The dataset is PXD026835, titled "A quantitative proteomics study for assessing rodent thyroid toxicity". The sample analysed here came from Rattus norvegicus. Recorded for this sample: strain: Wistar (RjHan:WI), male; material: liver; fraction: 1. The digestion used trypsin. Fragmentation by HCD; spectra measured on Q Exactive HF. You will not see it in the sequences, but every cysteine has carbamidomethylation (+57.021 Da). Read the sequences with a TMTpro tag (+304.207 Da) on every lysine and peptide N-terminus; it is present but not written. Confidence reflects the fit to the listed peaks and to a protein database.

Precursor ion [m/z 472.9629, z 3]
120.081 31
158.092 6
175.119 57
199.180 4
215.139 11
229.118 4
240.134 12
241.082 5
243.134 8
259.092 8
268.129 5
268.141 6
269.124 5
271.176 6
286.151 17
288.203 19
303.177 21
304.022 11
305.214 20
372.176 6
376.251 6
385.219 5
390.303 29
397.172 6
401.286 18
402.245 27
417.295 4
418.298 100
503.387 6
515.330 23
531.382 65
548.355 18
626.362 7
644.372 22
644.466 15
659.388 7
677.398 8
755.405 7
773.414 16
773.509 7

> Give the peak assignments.
175.12,y(1)
303.18,y(2)
402.25,y(3)
515.33,y(4)
644.37,y(5)
773.41,y(6)
418.30,b(1)
531.38,b(2)
644.47,b(3)
773.51,b(4)
158.09,y(1)-NH3
286.15,y(2)-NH3
385.22,y(3)-NH3
626.36,y(5)-H2O
755.41,y(6)-H2O
390.30,a(1)
503.39,a(2)
215.14,internal LE-CO
241.08,internal EE-H2O
243.13,internal LE
259.09,internal EE
372.18,internal LEE
305.21,whole tag

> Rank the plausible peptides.
1) ILLEELVQR (0.99)

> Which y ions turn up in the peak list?
y1, y2, y3, y4, y5 and y6.